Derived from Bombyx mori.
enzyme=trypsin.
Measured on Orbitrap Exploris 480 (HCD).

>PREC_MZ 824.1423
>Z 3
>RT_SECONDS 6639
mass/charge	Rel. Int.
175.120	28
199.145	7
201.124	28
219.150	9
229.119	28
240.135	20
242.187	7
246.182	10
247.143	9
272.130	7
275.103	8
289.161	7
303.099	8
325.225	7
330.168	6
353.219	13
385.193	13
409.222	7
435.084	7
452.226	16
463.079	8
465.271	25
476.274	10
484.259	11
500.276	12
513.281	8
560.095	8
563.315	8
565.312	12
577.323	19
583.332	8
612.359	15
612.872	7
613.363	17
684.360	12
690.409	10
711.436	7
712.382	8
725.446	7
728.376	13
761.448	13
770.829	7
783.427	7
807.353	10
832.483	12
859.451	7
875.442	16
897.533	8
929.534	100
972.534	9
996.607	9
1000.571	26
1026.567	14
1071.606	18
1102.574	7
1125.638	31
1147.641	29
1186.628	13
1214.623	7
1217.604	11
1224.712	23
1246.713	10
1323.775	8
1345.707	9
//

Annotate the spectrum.
y(2) (246.182) | y(4) (476.274) | y(5) (577.323) | y(5)^2+ (289.161) | y(6) (690.409) | y(7) (761.448) | y(8) (832.483) | y(9) (929.534) | y(9)^2+ (465.271) | y(10) (1000.571) | y(11) (1147.641) | y(12) (1246.713) | b(2) (229.119) | b(3) (330.168) | b(5) (500.276) | b(6) (613.363) | b(10) (1026.567) | b(11) (1125.638) | b(12) (1224.712) | b(13) (1323.775) | y(11)-H2O^2+ (565.312) | a(2) (201.124) | internal VV (199.145) | internal VF-CO (219.150) | internal APA (240.135) | internal LK (242.187) | internal VF (247.143) | internal PAAI (353.219) | internal PGMV (385.193) | internal PGMVV (484.259) | internal PGMVVV (583.332)

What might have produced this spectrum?
- VETGILKPGMVVVFAPAAITTEVK [0.99]